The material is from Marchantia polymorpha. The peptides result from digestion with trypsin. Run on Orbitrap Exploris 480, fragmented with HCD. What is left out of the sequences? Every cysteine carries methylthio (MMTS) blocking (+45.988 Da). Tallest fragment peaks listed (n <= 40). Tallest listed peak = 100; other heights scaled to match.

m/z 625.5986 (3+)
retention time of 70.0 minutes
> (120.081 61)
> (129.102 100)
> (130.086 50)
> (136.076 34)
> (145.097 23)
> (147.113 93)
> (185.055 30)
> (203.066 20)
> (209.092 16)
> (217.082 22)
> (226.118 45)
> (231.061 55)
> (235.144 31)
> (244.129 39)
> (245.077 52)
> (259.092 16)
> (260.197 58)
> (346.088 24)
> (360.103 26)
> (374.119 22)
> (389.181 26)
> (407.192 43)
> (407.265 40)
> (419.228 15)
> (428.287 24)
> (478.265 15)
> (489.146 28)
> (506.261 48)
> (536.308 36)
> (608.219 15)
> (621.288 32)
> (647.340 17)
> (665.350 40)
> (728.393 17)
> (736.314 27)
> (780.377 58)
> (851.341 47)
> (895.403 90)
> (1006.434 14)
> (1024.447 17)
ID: DKYVDDDEDDEEFLK (confidence 0.99)
Formula: C80H115N17O35
Error: -0.1 ppm
Cleavages seen: 13 of 14
Protein: RanBP2-type domain-containing protein (AXG93_115s1750, A0A176W657)
Taxon: Marchantia polymorpha
Observed mass: 1873.774 Da
Assigned peaks: immonium F = 120.08, y1-H2O+ = 129.10, y1-NH3+ = 130.09, immonium Y = 136.08, y1+ = 147.11, internal DD-CO = 203.07, internal DE-CO = 217.08, b2-H2O+ = 226.12, internal DD = 231.06, b2+ = 244.13, internal DE = 245.08, internal EE = 259.09, y2+ = 260.20, internal DDD = 346.09, internal DDE = 360.10, internal DEE = 374.12, b3-H2O+ = 389.18, b3+ = 407.19, y3+ = 407.27, a4+ = 478.27, internal EDDE = 489.15, b4+ = 506.26, y4+ = 536.31, b5+ = 621.29, y5-H2O+ = 647.34, y5+ = 665.35, b6+ = 736.31, y6+ = 780.38, b7+ = 851.34, y7+ = 895.40, y8-H2O+ = 1006.43, y8+ = 1024.45